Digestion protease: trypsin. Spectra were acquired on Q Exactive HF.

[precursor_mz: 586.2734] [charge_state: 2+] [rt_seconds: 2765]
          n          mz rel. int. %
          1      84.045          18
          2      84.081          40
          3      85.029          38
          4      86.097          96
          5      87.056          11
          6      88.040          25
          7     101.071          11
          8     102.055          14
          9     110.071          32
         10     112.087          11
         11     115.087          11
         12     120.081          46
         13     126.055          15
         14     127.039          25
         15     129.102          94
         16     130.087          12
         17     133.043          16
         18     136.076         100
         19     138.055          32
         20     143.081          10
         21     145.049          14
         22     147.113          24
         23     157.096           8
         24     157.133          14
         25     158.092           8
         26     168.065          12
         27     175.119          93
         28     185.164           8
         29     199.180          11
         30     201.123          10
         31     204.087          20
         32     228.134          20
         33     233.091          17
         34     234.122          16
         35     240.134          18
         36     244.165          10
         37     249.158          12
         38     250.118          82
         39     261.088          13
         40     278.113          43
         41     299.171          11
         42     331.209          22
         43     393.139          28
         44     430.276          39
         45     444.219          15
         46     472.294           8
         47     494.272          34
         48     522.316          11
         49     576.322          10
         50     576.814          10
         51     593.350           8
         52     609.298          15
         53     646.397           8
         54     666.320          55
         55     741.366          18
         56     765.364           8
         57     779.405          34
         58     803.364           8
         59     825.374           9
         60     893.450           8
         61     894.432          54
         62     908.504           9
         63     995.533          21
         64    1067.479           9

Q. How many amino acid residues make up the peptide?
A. Residues: 10.

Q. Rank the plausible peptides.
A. NYDLGN(+0.98)GVYR
Posterior probability: 99%

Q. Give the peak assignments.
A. 175.119 (y1); 494.272 (y4); 609.298 (y5); 666.320 (y6); 779.405 (y7); 894.432 (y8); 278.113 (b2); 393.139 (b3); 158.092 (y1-NH3); 261.088 (b2-NH3); 87.056 (a1); 250.118 (a2); 129.102 (int GV-CO); 157.096 (int GV); 86.097 (L/I immonium); 88.040 (D immonium); 112.087 (R-NH3 immonium); 136.076 (Y immonium)

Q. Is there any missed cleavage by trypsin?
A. No site was missed.